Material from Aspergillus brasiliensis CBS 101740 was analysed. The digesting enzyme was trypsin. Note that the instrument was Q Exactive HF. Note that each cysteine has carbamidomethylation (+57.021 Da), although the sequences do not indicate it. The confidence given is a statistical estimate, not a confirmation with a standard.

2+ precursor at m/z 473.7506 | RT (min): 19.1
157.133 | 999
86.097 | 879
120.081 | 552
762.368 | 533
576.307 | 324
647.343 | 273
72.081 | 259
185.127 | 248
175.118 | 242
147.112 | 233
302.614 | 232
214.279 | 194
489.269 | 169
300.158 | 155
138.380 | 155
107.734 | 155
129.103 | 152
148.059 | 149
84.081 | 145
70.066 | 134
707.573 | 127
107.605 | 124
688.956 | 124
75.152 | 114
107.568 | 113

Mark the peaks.
175.118 (y1), 576.307 (y6), 647.343 (y7), 762.368 (y8), 185.127 (b2), 300.158 (b3), 157.133 (a2), 86.097 (Imm-L/I)

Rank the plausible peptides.
AIDASGGLSR
Estimated confidence: firm, 99%